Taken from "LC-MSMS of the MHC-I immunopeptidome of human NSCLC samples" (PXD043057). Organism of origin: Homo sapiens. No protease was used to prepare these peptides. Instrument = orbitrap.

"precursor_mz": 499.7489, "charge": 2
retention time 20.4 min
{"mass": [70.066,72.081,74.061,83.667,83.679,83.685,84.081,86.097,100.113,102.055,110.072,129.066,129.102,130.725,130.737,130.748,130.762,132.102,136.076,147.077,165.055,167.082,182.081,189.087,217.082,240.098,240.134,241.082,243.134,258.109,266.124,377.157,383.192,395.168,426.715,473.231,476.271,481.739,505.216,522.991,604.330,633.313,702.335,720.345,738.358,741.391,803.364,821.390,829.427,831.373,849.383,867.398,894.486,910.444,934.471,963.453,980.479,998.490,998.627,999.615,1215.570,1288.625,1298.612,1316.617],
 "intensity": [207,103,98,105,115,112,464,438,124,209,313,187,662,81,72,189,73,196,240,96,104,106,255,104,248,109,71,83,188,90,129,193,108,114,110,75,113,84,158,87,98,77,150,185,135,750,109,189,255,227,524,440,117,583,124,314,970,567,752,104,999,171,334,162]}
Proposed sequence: EQHQKSEL (near certain)
Mods: none
Precursor mass error: +0.4 ppm
Bonds covered: 5 of 7
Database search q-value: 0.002
Protein match: Epithelial-stromal interaction protein 1 (EPSTI1, Q96J88)
Position in protein: 254-261
Taxon: Homo sapiens
Neutral mass: 997.483 Da
Residues whose order the peaks leave open: E1-Q2, K5-S6
Assigned peaks: 741.391 (y6) | 998.490 (p) | 849.383 (b7-H2O) | 84.081 (imm. K-NH3) | 867.398 (b7) | 86.097 (imm. L/I) | 110.072 (imm. H) | 102.055 (a1) | 132.102 (y1) | 377.157 (b3-H2O) | 243.134 (y2-H2O) | 720.345 (b6-H2O) | 505.216 (b4-H2O) | 738.358 (b6) | 395.168 (b3) | 476.271 (y4) | 426.715 (y7-NH3(2+)) | 240.098 (b2-H2O) | 604.330 (y5) | 258.109 (b2) | 241.082 (b2-NH3) | 633.313 (b5-H2O)